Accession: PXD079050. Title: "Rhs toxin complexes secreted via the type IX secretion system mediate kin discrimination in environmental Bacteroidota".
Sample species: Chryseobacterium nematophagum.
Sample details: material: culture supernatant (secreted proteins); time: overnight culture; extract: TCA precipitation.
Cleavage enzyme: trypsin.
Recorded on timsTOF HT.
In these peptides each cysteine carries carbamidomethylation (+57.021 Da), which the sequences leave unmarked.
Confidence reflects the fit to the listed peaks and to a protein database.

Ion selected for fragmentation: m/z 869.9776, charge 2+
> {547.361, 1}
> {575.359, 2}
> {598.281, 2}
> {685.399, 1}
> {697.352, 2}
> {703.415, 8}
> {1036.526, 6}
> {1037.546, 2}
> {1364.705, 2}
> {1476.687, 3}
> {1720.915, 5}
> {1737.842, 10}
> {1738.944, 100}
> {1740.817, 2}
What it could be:
* KFVSLQPEIVSYNSK (90%)
Mods: none; Chemical formula: C80H127N19O24; Theoretical neutral mass: 1737.9301 Da; Intensity explained: 85%; From protein: Ecotin (D1632_08675, A0A3M7LAA9); Position in protein: 118-132; Species: Chryseobacterium nematophagum; Measured neutral mass: 1737.941 Da
What each peak is:
> {547.361, 1} (a5)
> {575.359, 2} (b5)
> {598.281, 2} (y5)
> {685.399, 1} (b6-H2O)
> {697.352, 2} (y6)
> {703.415, 8} (b6)
> {1036.526, 6} (y9)
> {1037.546, 2} (unknown)
> {1364.705, 2} (y12)
> {1476.687, 3} (unknown)
> {1720.915, 5} (unknown)
> {1737.842, 10} (unknown)
> {1738.944, 100} (prec)
> {1740.817, 2} (unknown)